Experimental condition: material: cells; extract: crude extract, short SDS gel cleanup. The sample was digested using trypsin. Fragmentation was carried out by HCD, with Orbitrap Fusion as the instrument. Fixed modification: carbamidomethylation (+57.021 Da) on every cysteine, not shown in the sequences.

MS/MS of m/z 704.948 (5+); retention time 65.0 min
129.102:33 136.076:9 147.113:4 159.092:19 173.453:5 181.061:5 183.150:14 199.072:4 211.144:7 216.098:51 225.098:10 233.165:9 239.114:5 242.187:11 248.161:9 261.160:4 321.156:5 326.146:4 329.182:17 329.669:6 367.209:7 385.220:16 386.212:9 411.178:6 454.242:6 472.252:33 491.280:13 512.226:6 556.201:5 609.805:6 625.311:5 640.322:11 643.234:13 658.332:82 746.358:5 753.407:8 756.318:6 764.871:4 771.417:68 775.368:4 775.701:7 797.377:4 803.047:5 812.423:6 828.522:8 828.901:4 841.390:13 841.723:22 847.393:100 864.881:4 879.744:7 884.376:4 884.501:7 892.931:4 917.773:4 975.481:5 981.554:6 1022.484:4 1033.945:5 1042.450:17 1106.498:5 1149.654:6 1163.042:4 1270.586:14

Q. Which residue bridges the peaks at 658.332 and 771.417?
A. Measured gap 113.085 versus residue mass 113.084: a match to leucine or isoleucine (L/I).

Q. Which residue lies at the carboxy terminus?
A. Residue: lysine (K).

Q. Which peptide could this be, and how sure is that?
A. SQIKPEEYKDFYQQISHDSTDPLLWSHTK
Estimated confidence: 99%

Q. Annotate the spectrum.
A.
ion	m/z
y1	147.11
y2	248.16
y3	385.22
y4	472.25
y5	658.33
y5^2	329.67
y6	771.42
y6^2	386.21
y7	884.50
y8	981.55
y8^2	491.28
b2	216.10
b3	329.18
b7	812.42
b8	975.48
b10^2	609.81
b12^2	764.87
b13^2	828.90
b14^2	892.93
b18^3	746.36
b19^3	775.37
b21^2	1270.59
b21^3	847.39
b22^3	879.74
y1-H2O	129.10
y3-H2O	367.21
y4-H2O	454.24
y5-H2O	640.32
y5-NH3^2	321.16
y6-H2O	753.41
b2-NH3	199.07
PL-CO internal	183.15
PL internal	211.14
SH internal	225.10
HT internal	239.11
IK internal	242.19
SHT internal	326.15
WSH internal	411.18
WSHT internal	512.23
imm(Y)	136.08
imm(W)	159.09
b19^3 iso1	775.70

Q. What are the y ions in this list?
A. y1, y2, y3, y4, y5, y6, y7 and y8.

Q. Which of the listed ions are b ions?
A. b2, b3, b7, b8, b10, b12, b13, b14, b18, b19, b21 and b22.

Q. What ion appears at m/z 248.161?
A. Assignment for m/z 248.161: y2, i.e. the last 2 residues (TK), charge 1+.